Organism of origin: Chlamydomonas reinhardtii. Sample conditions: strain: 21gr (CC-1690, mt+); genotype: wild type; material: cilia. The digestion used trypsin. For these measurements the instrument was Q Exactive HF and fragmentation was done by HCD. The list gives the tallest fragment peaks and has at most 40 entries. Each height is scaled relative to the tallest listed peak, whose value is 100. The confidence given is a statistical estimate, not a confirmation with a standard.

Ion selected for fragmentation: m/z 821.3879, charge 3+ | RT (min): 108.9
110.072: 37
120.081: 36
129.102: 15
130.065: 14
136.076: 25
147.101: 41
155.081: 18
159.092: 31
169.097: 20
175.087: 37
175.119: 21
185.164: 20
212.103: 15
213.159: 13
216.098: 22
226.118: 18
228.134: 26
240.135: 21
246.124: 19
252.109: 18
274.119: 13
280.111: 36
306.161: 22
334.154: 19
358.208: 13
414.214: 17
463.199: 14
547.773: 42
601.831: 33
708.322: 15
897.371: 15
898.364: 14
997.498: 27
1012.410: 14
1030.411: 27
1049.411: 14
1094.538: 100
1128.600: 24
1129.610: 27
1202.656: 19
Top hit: EADASHSFNAPAAVPGGGATFGAGFR (prob. 60%)
Neutral mass: 2461.142 Da
Peak identities: 175.12: y1+ +R; 1094.54: y12+; 547.77: y12++; 1012.41: b10-H2O+; 212.10: internal PGG; 240.14: internal APA; 110.07: imm. H; 120.08: imm. F